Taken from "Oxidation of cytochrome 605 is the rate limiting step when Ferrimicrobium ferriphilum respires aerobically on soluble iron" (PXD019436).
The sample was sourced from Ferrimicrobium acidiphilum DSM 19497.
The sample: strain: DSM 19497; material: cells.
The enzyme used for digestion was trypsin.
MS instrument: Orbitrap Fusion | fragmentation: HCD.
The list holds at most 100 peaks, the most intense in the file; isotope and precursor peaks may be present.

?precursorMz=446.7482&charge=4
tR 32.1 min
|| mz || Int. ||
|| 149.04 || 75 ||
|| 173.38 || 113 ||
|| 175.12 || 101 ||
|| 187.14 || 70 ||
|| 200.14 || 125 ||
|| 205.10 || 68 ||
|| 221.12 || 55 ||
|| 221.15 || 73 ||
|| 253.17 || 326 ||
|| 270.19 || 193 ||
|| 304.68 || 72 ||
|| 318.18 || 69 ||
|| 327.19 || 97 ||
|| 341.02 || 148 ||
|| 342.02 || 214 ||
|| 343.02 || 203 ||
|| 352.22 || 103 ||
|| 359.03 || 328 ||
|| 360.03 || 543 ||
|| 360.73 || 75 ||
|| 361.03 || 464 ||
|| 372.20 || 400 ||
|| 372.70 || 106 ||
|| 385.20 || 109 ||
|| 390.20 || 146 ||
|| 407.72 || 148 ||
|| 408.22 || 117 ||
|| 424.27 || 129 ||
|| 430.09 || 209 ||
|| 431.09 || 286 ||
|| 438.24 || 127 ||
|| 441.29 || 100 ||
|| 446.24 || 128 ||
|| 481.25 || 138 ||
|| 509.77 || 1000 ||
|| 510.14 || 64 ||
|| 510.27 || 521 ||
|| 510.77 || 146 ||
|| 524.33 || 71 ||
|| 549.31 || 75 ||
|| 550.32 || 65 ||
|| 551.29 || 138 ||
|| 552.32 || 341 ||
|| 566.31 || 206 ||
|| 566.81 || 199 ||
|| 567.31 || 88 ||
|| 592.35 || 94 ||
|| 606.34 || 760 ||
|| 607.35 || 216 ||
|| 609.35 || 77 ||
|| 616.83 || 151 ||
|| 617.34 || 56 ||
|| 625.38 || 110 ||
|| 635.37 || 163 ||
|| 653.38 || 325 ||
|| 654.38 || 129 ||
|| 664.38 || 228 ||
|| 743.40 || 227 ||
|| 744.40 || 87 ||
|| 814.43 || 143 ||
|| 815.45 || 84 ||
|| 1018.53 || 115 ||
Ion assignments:
175.12 → y1 +R
549.31 → y4 +FNI
606.34 → y5 +G
743.40 → y6 +H
372.20 → y6^2
814.43 → y7 +A
407.72 → y7^2
481.25 → y8^2 +F
1018.53 → y9 +G
509.77 → y9^2
566.31 → y10^2 +L
616.83 → y11^2 +T
270.19 → b2 +LR
424.27 → b4 +PG
552.32 → b5 +Q
653.38 → b6 +T
327.19 → b6^2
253.17 → b2-NH3
635.37 → b6-H2O
318.18 → b6-H2O^2
524.33 → a5
205.10 → GF internal
408.22 → y7^2+i
510.27 → y9^2+i
510.77 → y9^2+2i
566.81 → y10^2+i
607.35 → y5+i
617.34 → y11^2+i
654.38 → b6+i
744.40 → y6+i
Rank 1: LRPGQTLGFAHGFNIR
Posterior probability: 99%
Theoretical neutral mass: 1782.9642 Da
Mass error: -0.3 ppm
Intensity explained: 58%
Bond coverage: 11 of 15
From protein: Ketol-acid reductoisomerase (NADP(+)) (ilvC, A0A0D8FW30)
Residues: 98-113
Precursor neutral mass: 1782.964 Da
Order not fixed by the main ion series: L1-R2, P3-G4, F13-I15